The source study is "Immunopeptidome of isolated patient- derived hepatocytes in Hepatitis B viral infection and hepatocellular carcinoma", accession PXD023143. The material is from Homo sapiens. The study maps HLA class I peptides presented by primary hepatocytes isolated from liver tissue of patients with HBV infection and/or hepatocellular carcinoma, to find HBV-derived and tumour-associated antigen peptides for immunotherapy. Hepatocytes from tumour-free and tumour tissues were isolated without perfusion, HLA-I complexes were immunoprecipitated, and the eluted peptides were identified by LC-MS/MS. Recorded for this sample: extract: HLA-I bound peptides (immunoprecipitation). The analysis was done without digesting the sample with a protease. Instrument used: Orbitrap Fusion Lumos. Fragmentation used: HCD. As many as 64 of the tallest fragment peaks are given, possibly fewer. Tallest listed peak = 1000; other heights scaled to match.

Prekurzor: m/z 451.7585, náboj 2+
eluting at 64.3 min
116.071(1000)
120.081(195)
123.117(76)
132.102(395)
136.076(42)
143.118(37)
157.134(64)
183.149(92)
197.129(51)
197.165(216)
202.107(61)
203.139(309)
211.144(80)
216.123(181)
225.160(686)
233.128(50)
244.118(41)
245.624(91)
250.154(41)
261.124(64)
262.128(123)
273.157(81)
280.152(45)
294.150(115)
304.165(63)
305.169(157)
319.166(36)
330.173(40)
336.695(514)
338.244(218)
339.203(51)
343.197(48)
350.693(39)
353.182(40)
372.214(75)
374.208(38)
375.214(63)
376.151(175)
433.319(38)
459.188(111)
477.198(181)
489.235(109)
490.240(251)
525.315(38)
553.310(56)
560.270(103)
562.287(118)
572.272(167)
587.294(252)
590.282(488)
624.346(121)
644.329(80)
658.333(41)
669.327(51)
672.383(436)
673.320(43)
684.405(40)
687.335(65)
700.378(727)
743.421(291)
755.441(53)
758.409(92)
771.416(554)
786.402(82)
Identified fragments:
132.102 y1
203.139 y2
684.405 y6
755.441 y7
375.214 b3
490.240 b4
245.624 b4^2
587.294 b5
294.150 b5^2
700.378 b6
350.693 b6^2
771.416 b7
672.383 a6
743.421 a7
120.081 imm F
Assignment: FARDPLAL
Match confidence: 99%
Competing matches: none in contention
Modified residues: none
Calculated monoisotopic mass: 901.5022 Da
Bond coverage: 7 of 7
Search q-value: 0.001
Protein: Protocadherin-16 (DCHS1, Q96JQ0)
Location: 1436-1443
Taxon: Homo sapiens
Order taken from the database: none